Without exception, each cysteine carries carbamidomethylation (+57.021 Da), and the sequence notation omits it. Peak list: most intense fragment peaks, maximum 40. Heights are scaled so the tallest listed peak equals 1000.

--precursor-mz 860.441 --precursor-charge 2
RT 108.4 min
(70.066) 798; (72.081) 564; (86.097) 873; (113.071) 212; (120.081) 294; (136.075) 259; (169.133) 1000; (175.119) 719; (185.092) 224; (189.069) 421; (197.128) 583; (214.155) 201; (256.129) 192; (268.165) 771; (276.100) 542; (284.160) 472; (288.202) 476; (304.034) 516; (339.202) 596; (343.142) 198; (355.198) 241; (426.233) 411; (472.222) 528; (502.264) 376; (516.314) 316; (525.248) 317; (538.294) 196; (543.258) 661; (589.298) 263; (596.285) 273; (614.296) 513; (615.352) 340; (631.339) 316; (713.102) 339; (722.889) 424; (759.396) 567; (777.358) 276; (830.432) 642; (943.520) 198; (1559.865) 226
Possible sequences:
1. GMSPVAAYLAQDDIIR (99%)
Formula: C75H122N20O24S; Backbone bonds with an ion: 12 of 15; From protein: Pyruvate carboxylase (CNAG_05907, J9VP17); Species: Cryptococcus neoformans; Residues the ladder does not order: G1-M2, P4-V5, D13-I14
What each peak is: immonium P = 70.066, immonium V = 72.081, immonium L/I = 86.097, immonium Y = 136.075, int. PV-CO = 169.133, y1 = 175.119, int. SP = 185.092, b2 = 189.069, int. PV = 197.128, int. PVA = 268.165, b3 = 276.100, int. SPV = 284.160, y2 = 288.202, int. PVAA = 339.202, int. SPVA = 355.198, b5 = 472.222, int. PVAAY = 502.264, y4 = 516.314, b6-H2O = 525.248, b6 = 543.258, b7-H2O = 596.285, b7 = 614.296, int. PVAAYL = 615.352, y5 = 631.339, y13++ = 722.889, y6 = 759.396, b8 = 777.358, y7 = 830.432, y8 = 943.520

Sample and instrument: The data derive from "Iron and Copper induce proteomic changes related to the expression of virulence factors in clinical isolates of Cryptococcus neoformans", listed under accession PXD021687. Species: Cryptococcus neoformans VNI. Cells were broken by bead beating in lysis buffer and the cytoplasmic extract was cleaned on a concentrator gel. Proteins were reduced, alkylated and digested in-gel with trypsin. Label-free nanoLC-MS/MS was run on an EASY-nLC1000 with a Q Exactive HF. Recorded for this sample: strain: clinical isolate 2807 (VNI); material: cytoplasmic protein extract of yeast cells; medium: minimal medium. Digestion enzyme: trypsin. Instrument used: Q Exactive HF.